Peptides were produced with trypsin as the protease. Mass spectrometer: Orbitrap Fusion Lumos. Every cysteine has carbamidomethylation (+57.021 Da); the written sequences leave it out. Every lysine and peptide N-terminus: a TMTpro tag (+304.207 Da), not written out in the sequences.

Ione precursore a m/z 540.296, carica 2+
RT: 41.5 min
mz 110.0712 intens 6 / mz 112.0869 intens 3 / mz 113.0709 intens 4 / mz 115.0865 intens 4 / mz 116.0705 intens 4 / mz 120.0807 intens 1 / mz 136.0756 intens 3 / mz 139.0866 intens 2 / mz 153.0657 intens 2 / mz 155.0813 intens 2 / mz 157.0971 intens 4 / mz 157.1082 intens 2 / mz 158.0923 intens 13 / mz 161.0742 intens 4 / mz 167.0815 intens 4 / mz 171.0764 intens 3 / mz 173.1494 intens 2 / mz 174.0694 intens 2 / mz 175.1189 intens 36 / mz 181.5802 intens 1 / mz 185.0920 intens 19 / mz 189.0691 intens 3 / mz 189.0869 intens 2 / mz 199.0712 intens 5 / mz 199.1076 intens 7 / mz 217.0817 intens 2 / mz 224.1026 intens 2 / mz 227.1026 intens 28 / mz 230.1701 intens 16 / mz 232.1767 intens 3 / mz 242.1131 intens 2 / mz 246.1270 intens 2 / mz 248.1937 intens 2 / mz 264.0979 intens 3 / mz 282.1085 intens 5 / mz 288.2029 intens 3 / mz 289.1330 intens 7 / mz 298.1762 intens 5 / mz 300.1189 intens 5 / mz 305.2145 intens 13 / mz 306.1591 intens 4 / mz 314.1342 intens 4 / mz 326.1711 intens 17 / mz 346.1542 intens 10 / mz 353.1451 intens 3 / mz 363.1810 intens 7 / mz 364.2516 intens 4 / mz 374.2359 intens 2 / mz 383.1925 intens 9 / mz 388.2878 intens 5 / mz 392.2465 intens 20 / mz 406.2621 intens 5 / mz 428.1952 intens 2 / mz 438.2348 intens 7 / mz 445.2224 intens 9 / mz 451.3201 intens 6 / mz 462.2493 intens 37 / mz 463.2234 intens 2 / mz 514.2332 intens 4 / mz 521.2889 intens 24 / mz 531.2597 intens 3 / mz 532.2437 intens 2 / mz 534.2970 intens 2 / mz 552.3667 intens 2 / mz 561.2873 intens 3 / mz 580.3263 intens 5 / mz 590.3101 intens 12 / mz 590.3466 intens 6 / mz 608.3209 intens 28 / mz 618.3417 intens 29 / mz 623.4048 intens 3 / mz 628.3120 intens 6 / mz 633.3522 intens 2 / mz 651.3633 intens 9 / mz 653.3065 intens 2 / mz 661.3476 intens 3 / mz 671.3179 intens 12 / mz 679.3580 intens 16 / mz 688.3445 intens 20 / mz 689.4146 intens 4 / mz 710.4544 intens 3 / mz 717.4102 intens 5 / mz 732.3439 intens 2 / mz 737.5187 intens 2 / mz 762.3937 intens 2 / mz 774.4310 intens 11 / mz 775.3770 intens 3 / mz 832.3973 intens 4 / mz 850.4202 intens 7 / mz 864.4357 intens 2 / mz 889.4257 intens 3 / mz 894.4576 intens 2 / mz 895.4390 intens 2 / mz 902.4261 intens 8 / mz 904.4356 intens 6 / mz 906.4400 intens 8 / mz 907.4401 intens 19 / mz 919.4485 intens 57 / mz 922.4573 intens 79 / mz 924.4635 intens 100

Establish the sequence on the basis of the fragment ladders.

The precursor sits at m/z 540.296 with charge 2+, so the neutral mass is 1078.577 Da.

Take water plus a proton (19.018) as the start and read the y series from the C-terminus:
y1 175.1189: +156.1011 = R
y2 306.1591: +131.0402 = M
y3 363.1810: +57.0219 = G
y4 462.2493: +99.0683 = V
y6 688.3445: +226.0952 = possibly E + P
Gap from the last y ion to MH+: 391.24 = S with the terminal +304.21

b ions in order from the N-terminus, measured from a proton (1.007):
b1 392.2465: +391.2392 = S with the terminal +304.21
b3 618.3417: +226.0952 = possibly E + P
b4 717.4102: +99.0685 = V
b5 774.4310: +57.0208 = G
The last b ion falls 287.14 short of MH+ minus water, which corresponds to possibly M + R, or T + W

The steps fix S[226.0952 Da]VGMR, where a mass stands for residues that they leave open.

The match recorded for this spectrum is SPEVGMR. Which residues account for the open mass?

PE weighs 226.095, for the gap of 226.0952.
Whole peptide: calculated 1078.577 Da, measured 1078.577.

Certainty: 0.99
What each peak is: 112.0869 = Imm-R-NH3 | 157.1082 = y1-H2O | 158.0923 = y1-NH3 | 175.1189 = y1 | 289.1330 = y2-NH3 | 305.2145 = whole tag | 306.1591 = y2 | 326.1711 = internal PEV | 346.1542 = y3-NH3 | 363.1810 = y3 | 364.2516 = a1 | 383.1925 = internal PEVG | 392.2465 = b1 | 445.2224 = y4-NH3 | 462.2493 = y4 | 514.2332 = internal PEVGM | 590.3466 = a3 | 618.3417 = b3 | 671.3179 = y6-NH3 | 688.3445 = y6 | 689.4146 = a4 | 717.4102 = b4 | 774.4310 = b5